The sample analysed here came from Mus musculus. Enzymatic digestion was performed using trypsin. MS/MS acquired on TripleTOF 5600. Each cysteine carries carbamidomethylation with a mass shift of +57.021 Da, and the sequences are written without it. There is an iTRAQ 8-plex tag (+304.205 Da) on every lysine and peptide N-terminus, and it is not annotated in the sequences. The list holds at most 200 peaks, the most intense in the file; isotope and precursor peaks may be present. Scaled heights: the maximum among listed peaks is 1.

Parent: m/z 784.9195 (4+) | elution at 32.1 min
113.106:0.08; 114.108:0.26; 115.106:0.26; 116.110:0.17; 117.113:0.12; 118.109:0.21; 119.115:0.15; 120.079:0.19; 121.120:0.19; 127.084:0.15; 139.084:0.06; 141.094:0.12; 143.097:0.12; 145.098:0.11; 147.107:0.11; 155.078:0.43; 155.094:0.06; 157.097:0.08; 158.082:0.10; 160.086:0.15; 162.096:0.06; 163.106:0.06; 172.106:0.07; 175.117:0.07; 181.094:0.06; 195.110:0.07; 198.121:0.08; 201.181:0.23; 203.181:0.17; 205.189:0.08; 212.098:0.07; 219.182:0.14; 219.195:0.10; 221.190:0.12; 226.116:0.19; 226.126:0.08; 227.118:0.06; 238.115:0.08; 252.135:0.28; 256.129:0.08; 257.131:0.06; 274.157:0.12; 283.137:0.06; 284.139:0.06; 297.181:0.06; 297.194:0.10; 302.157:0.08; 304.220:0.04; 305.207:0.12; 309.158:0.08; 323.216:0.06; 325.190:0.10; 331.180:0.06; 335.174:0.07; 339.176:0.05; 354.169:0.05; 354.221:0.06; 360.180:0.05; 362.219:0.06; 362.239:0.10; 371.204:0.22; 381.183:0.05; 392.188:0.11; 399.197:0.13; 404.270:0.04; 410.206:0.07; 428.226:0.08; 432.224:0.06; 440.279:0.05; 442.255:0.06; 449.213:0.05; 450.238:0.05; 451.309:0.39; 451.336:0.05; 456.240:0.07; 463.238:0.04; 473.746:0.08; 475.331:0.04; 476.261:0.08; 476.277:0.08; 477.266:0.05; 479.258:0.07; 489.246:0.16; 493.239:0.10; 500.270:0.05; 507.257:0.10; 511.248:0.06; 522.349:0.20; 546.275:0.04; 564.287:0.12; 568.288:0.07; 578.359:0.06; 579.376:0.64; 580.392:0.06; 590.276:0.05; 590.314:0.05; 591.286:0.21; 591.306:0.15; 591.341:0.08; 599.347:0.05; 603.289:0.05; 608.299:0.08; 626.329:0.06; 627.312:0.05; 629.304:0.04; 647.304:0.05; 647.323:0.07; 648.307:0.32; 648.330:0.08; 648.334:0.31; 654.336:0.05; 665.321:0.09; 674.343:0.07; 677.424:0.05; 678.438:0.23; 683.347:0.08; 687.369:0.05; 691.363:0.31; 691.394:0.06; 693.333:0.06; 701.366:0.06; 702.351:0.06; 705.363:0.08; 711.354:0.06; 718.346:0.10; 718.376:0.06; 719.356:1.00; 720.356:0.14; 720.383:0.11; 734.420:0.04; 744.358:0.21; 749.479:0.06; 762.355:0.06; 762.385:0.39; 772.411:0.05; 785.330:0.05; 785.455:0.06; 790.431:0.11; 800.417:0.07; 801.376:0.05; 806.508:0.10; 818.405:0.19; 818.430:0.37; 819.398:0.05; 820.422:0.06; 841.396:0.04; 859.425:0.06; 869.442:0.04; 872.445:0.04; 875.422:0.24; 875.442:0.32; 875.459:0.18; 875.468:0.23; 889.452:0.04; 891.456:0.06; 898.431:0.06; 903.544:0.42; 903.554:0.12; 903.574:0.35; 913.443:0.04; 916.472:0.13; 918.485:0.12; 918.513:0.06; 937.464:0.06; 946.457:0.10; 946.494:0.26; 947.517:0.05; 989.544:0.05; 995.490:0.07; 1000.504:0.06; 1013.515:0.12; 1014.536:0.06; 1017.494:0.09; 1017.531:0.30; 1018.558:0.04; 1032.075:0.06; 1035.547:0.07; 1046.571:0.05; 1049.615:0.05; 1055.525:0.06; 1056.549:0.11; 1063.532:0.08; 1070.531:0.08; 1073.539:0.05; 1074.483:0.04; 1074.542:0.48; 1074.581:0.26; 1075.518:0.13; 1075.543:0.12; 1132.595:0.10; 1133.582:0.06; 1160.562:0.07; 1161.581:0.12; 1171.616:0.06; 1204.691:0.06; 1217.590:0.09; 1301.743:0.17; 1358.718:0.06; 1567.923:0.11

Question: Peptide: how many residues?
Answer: Residues: 30.

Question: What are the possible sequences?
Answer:
* GNDGAVGAAGPPGPTGPTGPPGFPGAVGAK: very strong

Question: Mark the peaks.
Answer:
- b5, 719.356
- y3, 579.376
- b10, 1074.542
- y1, 451.309
- b6, 818.430
- a5, 691.363
- b9, 1017.531
- int GPP, 252.135
- tag reporter, 114.108
- b8, 946.494
- tag reporter, 115.106
- y4, 678.438
- tag reporter, 118.109
- y2, 522.349
- tag reporter, 121.120
- b7, 875.459
- tag reporter, 116.110
- y11, 1301.743
- tag reporter, 119.115
- b3, 591.306
- b5 M+1, 720.356
- y7, 903.554
- b10 M+1, 1075.543
- tag reporter, 117.113
- a6, 790.431
- b10-H2O, 1056.549
- y6, 806.508
- int PPGPTG, 507.257
- b1, 362.239
- b4, 648.330
- int GPT, 256.129
- int GPPG, 309.158
- b2, 476.277
- tag reporter, 113.106
- int PGPTG, 410.206
- b6-H2O, 800.417
- b9-NH3, 1000.504
- int PTGPTG, 511.248
- y20++, 1032.075
- y10, 1204.691
- b11, 1171.616
- y5, 749.479
- int PPGPT, 450.238

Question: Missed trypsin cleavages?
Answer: Zero missed sites.